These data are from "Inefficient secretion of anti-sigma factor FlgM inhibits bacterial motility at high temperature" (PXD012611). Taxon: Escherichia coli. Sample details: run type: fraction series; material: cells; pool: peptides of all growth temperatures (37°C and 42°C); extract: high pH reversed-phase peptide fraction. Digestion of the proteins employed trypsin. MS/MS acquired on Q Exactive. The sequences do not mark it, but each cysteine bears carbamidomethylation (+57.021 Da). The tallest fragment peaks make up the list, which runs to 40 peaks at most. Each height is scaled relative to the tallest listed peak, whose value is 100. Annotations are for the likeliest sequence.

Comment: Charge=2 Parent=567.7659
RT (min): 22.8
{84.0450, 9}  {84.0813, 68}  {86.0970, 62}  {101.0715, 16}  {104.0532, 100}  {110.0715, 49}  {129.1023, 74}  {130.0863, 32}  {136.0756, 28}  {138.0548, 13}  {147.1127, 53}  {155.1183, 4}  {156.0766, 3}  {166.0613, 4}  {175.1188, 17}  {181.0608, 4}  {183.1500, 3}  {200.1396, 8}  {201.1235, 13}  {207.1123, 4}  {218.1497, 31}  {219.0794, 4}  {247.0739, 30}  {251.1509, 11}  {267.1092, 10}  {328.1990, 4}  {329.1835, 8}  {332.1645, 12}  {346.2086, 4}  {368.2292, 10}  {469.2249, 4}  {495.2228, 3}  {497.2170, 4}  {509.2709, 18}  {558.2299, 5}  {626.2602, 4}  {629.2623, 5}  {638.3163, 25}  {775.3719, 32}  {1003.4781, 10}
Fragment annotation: y1 (147.1127); y2 (218.1497); y3 (346.2086); y4 (509.2709); y5 (638.3163); y6 (775.3719); y8 (1003.4781); b2 (247.0739); b4 (497.2170); b5 (626.2602); y1-18 (129.1023); y1-17 (130.0863); y2-18 (200.1396); y2-17 (201.1235); y3-18 (328.1990); y3-17 (329.1835); a2 (219.0794); a3 (332.1645); a4 (469.2249); internal LH (251.1509); internal HE (267.1092); internal N(+0.98)LHE (495.2228); internal HEYQ (558.2299); Imm-E-18 (84.0450); Imm-K-17 (84.0813); Imm-L/I (86.0970); Imm-Q (101.0715); Imm-M (104.0532); Imm-H (110.0715); Imm-Y (136.0756)
Leading candidate: MN(+0.98)LHEYQAK, probability 0.99
Modified residues: deamidation on N2; Chemical formula: C49H75N13O16S; Monoisotopic mass: 1133.5175 Da; Error: -0.3 ppm; Explained intensity: 92%; Cleavages seen: 8 of 8; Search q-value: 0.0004; Precursor neutral mass: 1133.517 Da; Order not shown by the fragments: none